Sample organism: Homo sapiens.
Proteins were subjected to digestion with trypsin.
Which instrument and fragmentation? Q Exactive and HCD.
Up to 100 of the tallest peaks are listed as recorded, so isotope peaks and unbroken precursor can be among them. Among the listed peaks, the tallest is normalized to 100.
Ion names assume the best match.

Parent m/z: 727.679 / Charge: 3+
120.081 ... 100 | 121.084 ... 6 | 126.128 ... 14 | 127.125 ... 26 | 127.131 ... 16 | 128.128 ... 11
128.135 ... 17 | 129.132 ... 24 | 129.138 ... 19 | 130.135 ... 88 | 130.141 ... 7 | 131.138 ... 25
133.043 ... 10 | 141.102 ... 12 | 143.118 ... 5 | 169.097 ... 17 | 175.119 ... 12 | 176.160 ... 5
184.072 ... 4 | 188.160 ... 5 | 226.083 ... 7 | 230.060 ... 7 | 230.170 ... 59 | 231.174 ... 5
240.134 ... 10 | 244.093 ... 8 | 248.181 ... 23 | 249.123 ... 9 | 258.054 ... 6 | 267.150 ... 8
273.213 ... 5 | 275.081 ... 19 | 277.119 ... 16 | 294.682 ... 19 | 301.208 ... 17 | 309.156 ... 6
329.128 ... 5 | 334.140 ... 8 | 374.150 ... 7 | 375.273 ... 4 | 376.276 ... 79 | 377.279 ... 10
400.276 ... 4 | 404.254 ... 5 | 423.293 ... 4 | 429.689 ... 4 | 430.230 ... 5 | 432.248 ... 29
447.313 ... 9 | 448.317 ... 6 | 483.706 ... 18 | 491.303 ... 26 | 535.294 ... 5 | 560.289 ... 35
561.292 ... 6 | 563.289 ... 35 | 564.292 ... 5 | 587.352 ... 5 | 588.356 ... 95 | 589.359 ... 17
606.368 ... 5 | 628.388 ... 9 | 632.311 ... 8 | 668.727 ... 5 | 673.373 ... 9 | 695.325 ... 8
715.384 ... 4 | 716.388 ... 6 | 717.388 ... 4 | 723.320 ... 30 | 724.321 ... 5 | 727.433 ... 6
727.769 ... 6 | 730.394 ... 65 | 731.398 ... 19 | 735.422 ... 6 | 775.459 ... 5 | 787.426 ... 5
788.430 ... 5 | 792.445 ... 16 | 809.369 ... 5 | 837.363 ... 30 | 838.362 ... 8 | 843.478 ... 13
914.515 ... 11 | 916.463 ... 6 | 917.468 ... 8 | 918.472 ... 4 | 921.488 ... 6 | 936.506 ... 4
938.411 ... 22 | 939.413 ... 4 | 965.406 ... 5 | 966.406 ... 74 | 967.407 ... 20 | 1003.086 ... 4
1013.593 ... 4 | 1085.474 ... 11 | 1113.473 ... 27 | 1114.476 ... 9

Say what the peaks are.
376.276 is y1 +K(+229.16), 491.303 is y2 +D, 588.356 is y3 +P, 294.682 is y3++, 735.422 is y4 +F, 792.445 is y5 +G, 921.488 is y6 +E, 301.208 is b1 +(+229.16)-A, 432.248 is b2 +M, 563.289 is b3 +M, 723.320 is b4 +C(+57.02), 837.363 is b5 +N, 966.406 is b6 +E, 1113.473 is b7 +F, 273.213 is a1, 404.254 is a2, 535.294 is a3, 695.325 is a4, 809.369 is a5, 938.411 is a6, 1085.474 is a7, 226.083 is internal NE-H2O, 244.093 is internal NE, 249.123 is internal EF-CO, 275.081 is internal C(+57.02)N, 277.119 is internal EF, 334.140 is internal FEG, 120.081 is F immonium, 133.043 is C(cam) immonium, 230.170 is intact tag, 126.128 is reporter ion, 127.125 is reporter ion, 127.131 is reporter ion, 128.128 is reporter ion, 128.135 is reporter ion, 129.132 is reporter ion, 129.138 is reporter ion, 130.135 is reporter ion, 130.141 is reporter ion, 131.138 is reporter ion, 121.084 is F immonium 13C, 231.174 is intact tag 13C, 377.279 is y1 13C, 564.292 is b3 13C, 589.359 is y3 13C, 724.321 is b4 13C, 838.362 is b5 13C, 939.413 is a6 13C, 967.407 is b6 13C, 1114.476 is b7 13C

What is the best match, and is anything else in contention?
- (+229.16)-AMMC(+57.02)NEFFEGFPDK(+229.16), probability 0.99

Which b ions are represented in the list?
b1, b2, b3, b4, b5, b6 and b7.

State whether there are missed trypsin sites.
None.

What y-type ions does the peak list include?
y1, y2, y3, y4, y5 and y6.

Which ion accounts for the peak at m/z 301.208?
m/z 301.208 is identified as b1, representing the first residue (A), charge 1+.